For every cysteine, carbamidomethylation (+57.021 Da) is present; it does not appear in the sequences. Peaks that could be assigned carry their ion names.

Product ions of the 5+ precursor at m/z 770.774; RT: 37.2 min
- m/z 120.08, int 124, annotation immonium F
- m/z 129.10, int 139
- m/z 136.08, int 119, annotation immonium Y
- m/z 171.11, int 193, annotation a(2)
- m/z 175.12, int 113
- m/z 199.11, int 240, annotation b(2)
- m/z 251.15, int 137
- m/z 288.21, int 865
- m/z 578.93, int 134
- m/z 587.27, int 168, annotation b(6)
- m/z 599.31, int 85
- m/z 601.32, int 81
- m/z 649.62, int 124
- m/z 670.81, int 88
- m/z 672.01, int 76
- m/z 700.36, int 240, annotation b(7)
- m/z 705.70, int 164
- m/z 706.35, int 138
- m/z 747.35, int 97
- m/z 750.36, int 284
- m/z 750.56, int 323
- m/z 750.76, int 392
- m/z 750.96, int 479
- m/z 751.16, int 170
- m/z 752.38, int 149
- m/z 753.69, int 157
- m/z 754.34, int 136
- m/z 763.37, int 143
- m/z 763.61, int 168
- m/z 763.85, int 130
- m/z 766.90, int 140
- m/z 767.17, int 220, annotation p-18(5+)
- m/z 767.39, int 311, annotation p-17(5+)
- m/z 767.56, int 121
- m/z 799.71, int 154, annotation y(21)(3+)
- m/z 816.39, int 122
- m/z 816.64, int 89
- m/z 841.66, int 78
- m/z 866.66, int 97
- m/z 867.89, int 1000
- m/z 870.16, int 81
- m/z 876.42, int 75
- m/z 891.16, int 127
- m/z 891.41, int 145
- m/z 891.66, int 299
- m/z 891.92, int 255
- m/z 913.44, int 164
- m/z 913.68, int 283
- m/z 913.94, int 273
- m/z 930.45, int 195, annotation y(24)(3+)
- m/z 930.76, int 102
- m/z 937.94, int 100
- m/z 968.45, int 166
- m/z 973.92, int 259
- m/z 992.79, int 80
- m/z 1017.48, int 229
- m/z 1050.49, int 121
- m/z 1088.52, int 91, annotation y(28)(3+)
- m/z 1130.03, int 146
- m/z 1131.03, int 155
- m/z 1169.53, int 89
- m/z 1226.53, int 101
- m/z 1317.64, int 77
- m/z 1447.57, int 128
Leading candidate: TPSSDVLVFDYTKHPSKPDPSGECNPDLRLRGHQ
Estimated confidence: 0.60

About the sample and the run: The biological source of the sample is Homo sapiens. Dissociation method: HCD.